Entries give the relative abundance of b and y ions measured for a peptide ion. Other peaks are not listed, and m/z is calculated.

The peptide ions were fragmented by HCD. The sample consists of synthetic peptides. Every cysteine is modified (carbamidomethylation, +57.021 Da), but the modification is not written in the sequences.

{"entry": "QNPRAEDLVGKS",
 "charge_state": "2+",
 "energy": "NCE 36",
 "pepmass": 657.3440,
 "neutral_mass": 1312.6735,
 "x": [234.145, 243.109, 291.166, 390.235, 406.188, 462.730, 496.263, 503.319, 567.300, 604.823, 696.342, 811.369, 924.453, 1023.522, 1071.579, 1080.543],
 "intensity": [17, 4, 21, 5, 7, 3, 4, 1, 1, 1, 6, 100, 61, 44, 6, 33],
 "ann": ["y2", "b2", "y3", "y4", "b7^2", "b8^2", "b4", "y5", "b5", "b11^2", "b6", "b7", "b8", "b9", "y10", "b10"]}

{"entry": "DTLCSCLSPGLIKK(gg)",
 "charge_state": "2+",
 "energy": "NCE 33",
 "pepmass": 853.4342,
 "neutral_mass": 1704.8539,
 "x": [217.082, 261.156, 330.166, 389.251, 490.197, 502.335, 577.229, 615.419, 672.440, 737.259, 769.493, 850.343, 856.525, 937.375, 969.609, 1129.640, 1216.672, 1376.703],
 "intensity": [22, 26, 11, 76, 10, 30, 4, 5, 11, 3, 100, 2, 54, 3, 17, 18, 34, 15],
 "ann": ["b2", "y1", "b3", "y2", "b4", "y3", "b5", "y4", "y5", "b6", "y6", "b7", "y7", "b8", "y8", "y9", "y10", "y11"]}

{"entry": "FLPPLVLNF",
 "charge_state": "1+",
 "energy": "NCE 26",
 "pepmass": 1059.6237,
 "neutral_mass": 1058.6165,
 "x": [261.160, 568.349, 667.418, 702.419, 780.502, 799.471, 894.545],
 "intensity": [2, 2, 16, 3, 11, 100, 5],
 "ann": ["b2", "b5", "b6", "y6", "b7", "y7", "b8"]}

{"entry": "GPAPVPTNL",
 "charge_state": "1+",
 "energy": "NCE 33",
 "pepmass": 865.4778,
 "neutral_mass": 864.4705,
 "x": [155.081, 226.119, 246.145, 323.171, 347.193, 422.240, 444.245, 543.314, 620.340, 640.366, 711.404],
 "intensity": [6, 11, 19, 16, 8, 21, 100, 2, 2, 12, 1],
 "ann": ["b2", "b3", "y2", "b4", "y3", "b5", "y4", "y5", "b7", "y6", "y7"]}

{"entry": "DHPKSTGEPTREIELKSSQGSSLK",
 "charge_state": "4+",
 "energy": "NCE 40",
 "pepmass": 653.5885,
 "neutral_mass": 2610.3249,
 "x": [147.113, 253.093, 260.197, 283.140, 347.229, 350.146, 426.696, 434.261, 461.254, 491.282, 619.341, 649.344, 706.373, 724.860, 754.736, 789.381, 793.405, 845.923, 880.481, 921.500, 973.513, 1024.037, 1067.553, 1131.600],
 "intensity": [21, 100, 6, 1, 6, 1, 1, 4, 2, 10, 4, 2, 10, 2, 2, 5, 19, 2, 3, 4, 2, 2, 8, 3],
 "ann": ["y1", "b2", "y2", "b5^2", "y3", "b3", "b8^2", "y4", "y9^2", "y5", "y6", "y18^3", "y7", "b13^2", "y21^3", "b14^2", "y8", "b15^2", "y16^2", "y9", "y18^2", "y19^2", "y20^2", "y21^2"]}

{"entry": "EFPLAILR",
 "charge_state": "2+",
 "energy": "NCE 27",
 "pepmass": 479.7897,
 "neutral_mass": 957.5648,
 "x": [175.119, 277.118, 288.203, 341.734, 401.287, 415.268, 472.324, 585.408, 682.461],
 "intensity": [2, 5, 7, 100, 9, 2, 28, 15, 49],
 "ann": ["y1", "b2", "y2", "y6^2", "y3", "y7^2", "y4", "y5", "y6"]}

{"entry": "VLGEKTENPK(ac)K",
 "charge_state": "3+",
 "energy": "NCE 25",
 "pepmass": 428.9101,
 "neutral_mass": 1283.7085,
 "x": [147.113, 213.160, 414.271, 443.753, 508.275, 536.785, 593.327, 657.357, 758.404, 886.499],
 "intensity": [2, 8, 5, 7, 2, 100, 46, 3, 8, 2],
 "ann": ["y1", "b2", "y3", "y7^2", "y8^2", "y9^2", "y10^2", "y5", "y6", "y7"]}